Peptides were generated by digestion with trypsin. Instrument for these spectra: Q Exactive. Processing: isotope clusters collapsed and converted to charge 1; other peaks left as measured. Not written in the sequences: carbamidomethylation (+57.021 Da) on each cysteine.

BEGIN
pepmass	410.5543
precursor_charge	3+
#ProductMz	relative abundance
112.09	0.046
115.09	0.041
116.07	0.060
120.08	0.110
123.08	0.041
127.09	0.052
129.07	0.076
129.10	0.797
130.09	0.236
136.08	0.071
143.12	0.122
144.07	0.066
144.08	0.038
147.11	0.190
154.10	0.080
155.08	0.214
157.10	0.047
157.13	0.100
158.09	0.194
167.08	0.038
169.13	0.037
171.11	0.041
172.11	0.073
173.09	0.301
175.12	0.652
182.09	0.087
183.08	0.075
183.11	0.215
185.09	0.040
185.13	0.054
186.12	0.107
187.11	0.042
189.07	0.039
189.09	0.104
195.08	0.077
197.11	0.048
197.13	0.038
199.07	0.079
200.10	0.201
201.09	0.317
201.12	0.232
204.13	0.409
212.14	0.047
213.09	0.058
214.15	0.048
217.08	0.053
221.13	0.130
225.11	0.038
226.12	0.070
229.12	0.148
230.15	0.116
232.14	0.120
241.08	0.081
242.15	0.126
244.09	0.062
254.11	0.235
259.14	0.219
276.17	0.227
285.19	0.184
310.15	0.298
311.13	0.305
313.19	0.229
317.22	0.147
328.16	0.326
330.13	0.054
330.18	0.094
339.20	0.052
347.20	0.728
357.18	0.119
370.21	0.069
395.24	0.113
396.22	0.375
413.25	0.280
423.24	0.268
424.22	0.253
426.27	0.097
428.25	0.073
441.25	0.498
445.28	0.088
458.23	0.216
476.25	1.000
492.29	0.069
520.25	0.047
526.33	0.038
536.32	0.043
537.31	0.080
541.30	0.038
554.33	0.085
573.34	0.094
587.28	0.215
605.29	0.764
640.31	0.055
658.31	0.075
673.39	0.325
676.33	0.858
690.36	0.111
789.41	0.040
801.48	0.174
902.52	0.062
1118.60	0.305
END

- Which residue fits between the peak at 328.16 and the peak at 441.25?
  The two peaks differ by 113.09; this matches leucine or isoleucine (L/I), residue mass 113.08.

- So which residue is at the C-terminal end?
  R, arginine.

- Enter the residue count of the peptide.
  12 residues long.

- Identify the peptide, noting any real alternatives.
  QAAGIIAEEATR
Estimated confidence: very strong

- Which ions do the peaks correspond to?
  112.09 is imm(R-NH3), 129.07 is int(AG), 143.12 is int(GI-CO), 155.08 is int(AT-H2O), 157.13 is int(IA-CO), 158.09 is y1-NH3, 171.11 is int(GI), 172.11 is a2, 173.09 is int(AT), 175.12 is y1, 182.09 is b2-H2O, 183.08 is b2-NH3, 185.13 is int(IA), 200.10 is b2, 201.09 is int(AE), 242.15 is int(AGI), 254.11 is b3-NH3, 259.14 is y2-NH3, 276.17 is y2, 310.15 is b4-H2O, 311.13 is b4-NH3, 313.19 is int(AAGI), 328.16 is b4, 330.13 is int(AEE), 330.18 is y3-NH3, 347.20 is y3, 413.25 is a5, 423.24 is b5-H2O, 424.22 is b5-NH3, 441.25 is b5, 458.23 is y4-H2O, 476.25 is y4, 526.33 is a6, 536.32 is b6-H2O, 537.31 is b6-NH3, 554.33 is b6, 587.28 is y5-H2O, 605.29 is y5, 658.31 is y6-H2O, 676.33 is y6, 789.41 is y7

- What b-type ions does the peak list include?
  b2, b4, b5 and b6.